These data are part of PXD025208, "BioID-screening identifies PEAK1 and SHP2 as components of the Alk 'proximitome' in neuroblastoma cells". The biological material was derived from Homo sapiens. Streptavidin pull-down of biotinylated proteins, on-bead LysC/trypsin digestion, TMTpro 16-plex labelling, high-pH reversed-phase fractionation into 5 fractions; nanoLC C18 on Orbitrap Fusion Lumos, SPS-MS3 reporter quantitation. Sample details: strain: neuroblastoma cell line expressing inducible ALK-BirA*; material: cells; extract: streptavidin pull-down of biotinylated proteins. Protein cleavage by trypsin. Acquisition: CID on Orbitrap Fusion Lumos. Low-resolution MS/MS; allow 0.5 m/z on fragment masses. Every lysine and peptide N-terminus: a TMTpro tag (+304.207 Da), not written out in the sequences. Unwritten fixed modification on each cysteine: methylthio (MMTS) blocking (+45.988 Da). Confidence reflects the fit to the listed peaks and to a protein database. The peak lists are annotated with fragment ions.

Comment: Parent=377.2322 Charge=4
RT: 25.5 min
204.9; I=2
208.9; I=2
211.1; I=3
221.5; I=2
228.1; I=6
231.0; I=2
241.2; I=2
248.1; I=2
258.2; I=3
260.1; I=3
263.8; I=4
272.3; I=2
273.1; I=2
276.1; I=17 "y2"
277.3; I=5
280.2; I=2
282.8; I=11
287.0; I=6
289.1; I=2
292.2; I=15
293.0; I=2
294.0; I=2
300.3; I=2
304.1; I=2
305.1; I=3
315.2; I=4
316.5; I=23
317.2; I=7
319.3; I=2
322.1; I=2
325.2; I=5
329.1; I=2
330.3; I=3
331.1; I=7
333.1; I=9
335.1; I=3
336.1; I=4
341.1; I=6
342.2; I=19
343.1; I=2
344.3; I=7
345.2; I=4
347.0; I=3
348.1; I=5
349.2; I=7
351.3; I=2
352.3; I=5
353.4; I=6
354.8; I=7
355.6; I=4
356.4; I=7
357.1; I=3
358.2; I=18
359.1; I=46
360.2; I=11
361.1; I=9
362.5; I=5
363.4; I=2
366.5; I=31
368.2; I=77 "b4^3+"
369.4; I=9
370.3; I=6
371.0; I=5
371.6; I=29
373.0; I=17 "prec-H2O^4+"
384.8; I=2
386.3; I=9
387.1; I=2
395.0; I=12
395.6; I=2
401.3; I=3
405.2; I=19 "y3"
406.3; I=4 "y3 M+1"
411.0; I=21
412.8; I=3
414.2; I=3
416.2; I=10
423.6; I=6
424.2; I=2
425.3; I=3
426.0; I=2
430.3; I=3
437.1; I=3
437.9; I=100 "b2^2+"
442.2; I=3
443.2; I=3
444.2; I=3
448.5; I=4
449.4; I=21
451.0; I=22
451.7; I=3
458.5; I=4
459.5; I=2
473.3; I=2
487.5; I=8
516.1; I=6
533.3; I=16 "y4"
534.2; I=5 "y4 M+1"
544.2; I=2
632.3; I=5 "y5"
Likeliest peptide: KHVQETR
Probability: 90%
Competing matches: none
Modifications: only the fixed ones | Molecular formula: C53[13C]14H114N16[15N]4O18 | Calculated mass: 1504.8971 Da | Intensity explained: 31% | Bonds covered: 4 of 6 | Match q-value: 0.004 | Protein's organism: Homo sapiens | Stretches of unproven order: K1-H2, T6-R7